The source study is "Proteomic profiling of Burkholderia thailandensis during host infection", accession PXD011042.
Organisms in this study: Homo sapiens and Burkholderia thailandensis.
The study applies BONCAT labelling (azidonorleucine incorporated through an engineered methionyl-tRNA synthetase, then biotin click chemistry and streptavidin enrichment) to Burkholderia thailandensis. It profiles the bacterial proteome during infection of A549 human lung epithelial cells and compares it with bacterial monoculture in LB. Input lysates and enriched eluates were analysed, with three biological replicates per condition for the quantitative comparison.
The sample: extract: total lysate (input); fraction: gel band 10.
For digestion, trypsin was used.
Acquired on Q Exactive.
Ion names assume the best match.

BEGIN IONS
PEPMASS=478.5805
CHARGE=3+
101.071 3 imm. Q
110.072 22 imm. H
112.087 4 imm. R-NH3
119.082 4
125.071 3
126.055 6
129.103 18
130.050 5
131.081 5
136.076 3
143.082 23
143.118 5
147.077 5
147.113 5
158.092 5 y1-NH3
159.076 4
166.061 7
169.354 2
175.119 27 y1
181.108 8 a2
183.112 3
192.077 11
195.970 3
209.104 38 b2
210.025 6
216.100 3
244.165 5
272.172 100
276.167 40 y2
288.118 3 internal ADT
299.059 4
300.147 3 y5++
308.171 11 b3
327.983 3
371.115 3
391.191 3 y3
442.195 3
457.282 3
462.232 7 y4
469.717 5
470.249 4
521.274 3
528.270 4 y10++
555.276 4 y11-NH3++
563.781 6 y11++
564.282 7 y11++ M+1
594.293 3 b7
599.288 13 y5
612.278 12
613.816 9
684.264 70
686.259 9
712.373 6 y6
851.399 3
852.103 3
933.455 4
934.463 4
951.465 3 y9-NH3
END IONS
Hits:
- AHVASGAQLHADTR (0.99)
PTMs: none; Error: +1.8 ppm; Matched intensity: 38%; Bonds covered: 10 of 13; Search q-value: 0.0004; Precursor neutral mass: 1432.720 Da